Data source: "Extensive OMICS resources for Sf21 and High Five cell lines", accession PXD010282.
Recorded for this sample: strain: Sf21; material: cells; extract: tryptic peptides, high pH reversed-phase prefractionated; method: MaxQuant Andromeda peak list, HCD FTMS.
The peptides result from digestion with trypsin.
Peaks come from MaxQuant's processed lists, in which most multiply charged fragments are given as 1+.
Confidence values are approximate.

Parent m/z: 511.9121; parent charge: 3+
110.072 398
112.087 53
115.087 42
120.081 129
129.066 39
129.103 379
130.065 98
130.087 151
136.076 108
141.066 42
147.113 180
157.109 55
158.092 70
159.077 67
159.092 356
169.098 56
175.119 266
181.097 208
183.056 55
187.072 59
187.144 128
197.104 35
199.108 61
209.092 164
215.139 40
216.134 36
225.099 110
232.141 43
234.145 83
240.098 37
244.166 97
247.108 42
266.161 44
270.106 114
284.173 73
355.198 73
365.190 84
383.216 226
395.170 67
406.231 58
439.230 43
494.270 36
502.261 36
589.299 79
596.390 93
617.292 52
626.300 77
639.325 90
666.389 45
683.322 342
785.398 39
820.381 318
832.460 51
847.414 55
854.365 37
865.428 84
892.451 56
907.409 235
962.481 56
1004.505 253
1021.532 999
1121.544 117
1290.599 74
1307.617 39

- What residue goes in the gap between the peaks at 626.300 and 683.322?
  Spacing 57.022 -> glycine (G), residue mass 57.021.

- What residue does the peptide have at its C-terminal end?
  Arginine, written R.

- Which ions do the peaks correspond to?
  110.072 = imm(H), 112.087 = imm(R-NH3), 157.109 = y_1-H2O, 158.092 = y_1-NH3, 159.092 = imm(W), 175.119 = y_1, 199.108 = a_2, 209.092 = b_2-H2O, 383.216 = y_3, 395.170 = b_3-H2O, 439.230 = int. TLSH, 626.300 = y_6, 683.322 = y_7, 820.381 = y_8, 907.409 = y_9, 1121.544 = y_11, 1290.599 = y_12-NH3, 1307.617 = y_12

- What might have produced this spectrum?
  EPWTLSHGGADHAR
Estimated probability: 99%
Competing matches: none in contention

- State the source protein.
  Electron transfer flavoprotein-ubiquinone oxidoreductase (LOC118271227, A0A9R0EM31, Spodoptera frugiperda), residues 471 to 484; the same sequence is also encoded elsewhere (other genes: 2).

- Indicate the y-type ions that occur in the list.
  y1, y3, y6, y7, y8, y9, y11 and y12.